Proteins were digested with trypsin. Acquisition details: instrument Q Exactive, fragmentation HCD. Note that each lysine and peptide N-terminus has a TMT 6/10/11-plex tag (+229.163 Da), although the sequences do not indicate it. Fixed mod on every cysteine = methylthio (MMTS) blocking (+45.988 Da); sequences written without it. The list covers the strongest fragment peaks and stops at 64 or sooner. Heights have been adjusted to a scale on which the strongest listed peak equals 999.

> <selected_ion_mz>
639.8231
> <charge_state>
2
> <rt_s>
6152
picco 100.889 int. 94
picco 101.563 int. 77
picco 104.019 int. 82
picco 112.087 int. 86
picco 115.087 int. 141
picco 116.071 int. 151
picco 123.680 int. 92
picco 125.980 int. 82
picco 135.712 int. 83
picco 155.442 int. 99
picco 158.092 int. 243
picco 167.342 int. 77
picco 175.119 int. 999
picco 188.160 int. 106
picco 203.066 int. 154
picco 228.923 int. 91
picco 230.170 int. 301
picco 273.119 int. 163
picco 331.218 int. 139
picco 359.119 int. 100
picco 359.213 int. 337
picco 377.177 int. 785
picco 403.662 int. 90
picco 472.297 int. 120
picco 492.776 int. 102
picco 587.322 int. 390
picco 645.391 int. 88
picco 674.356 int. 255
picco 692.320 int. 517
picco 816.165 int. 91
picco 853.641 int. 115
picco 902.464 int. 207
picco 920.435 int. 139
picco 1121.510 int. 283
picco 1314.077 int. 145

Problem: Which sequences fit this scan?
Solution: ELDSLN(+0.98)SDR
Est. probability: 0.99

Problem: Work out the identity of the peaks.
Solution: y1+ at 175.119; y3+ at 377.177; y6+ at 692.320; y8+ at 920.435; b1+ at 359.213; b2+ at 472.297; b3+ at 587.322; b4+ at 674.356; b6+ at 902.464; y1-NH3+ at 158.092; y2-NH3+ at 273.119; a1+ at 331.218; int DS at 203.066; imm(R-NH3) at 112.087; intact tag at 230.170

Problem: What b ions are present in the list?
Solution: b1, b2, b3, b4 and b6.